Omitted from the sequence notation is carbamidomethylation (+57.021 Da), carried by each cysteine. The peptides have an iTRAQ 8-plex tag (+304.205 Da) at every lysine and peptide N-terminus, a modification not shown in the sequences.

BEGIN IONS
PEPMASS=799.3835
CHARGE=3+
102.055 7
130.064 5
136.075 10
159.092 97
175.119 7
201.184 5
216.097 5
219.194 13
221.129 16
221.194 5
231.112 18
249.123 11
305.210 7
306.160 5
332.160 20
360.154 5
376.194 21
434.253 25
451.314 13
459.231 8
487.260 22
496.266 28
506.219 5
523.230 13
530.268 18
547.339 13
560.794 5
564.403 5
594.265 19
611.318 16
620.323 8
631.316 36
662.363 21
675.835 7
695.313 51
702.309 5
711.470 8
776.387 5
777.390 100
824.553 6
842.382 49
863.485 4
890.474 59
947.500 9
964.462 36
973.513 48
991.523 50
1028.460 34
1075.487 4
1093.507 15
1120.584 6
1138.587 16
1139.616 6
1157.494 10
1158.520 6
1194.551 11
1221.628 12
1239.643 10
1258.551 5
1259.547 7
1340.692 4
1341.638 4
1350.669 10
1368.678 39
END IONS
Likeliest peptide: ELDDITFTEWFTAM[+15.9949]GGSR
ID confidence: very strong
Molecular formula: C99[13C]7H158N25[15N]O35S
Theoretical neutral mass: 2395.1309 Da
Error: -0.9 ppm
Bonds covered: 15 of 17
Species: Phaeodactylum tricornutum
Precursor neutral mass: 2395.129 Da
Labelled peaks:
| m/z | ion |
|---|---|
| 777.390 | b4 |
| 159.092 | imm W |
| 890.474 | b5 |
| 695.313 | y7 |
| 991.523 | b6 |
| 842.382 | y8 |
| 973.513 | b6-18 |
| 1368.678 | b9 |
| 964.462 | y9-64 |
| 631.316 | y7-64 |
| 1028.460 | y9 |
| 434.253 | b1 |
| 662.363 | b3 |
| 376.194 | y4 |
| 594.265 | y6 |
| 231.112 | int(TF-18) |
| 530.268 | y6-64 |
| 221.129 | int(TF-28) |
| 1138.587 | b7 |
| 1093.507 | y10-64 |
| 523.230 | y5 |
| 547.339 | b2 |
| 1221.628 | b8-18 |
| 1194.551 | y11-64 |
| 249.123 | int(TF) |
| 1157.494 | y10 |
| 1350.669 | b9-18 |
| 1239.643 | b8 |
| 459.231 | y5-64 |
| 175.119 | y1 |
| 102.055 | imm E |
| 305.210 | whole tag |
| 1259.547 | y11 iso1 |
| 1120.584 | b7-18 |
| 1258.551 | y11 |
| 506.219 | y9-17^2 |
| 1340.692 | a9 |

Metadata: Species: Phaeodactylum tricornutum. Recorded for this sample: material: cells. Proteolysis was carried out with trypsin. The instrument in this experiment was LTQ Orbitrap Velos.